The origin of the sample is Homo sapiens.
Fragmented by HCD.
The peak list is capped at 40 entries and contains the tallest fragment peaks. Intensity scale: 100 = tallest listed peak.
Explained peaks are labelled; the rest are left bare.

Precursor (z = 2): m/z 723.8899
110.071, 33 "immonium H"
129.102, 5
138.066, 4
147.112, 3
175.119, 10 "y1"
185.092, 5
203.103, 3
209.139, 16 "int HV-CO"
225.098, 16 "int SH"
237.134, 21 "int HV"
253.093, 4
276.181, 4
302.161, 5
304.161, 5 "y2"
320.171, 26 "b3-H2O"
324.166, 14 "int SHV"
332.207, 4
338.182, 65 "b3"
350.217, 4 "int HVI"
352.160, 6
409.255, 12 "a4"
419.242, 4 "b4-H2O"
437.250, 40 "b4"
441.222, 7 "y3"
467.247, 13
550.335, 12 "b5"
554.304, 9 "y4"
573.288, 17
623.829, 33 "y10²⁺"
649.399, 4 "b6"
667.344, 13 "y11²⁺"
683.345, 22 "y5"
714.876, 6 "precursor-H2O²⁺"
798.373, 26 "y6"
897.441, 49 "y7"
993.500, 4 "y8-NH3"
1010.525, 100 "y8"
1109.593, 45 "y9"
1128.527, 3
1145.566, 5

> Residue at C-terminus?
Arginine, i.e. R.

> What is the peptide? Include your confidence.
ISHVIVDEIHER (confidence 99%)

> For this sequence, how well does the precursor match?
With a calculated m/z of 723.8886, the error comes to +1.8 ppm.

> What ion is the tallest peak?
Identity of m/z 1010.525: y8 - the last 8 residues (IVDEIHER), charge 1+.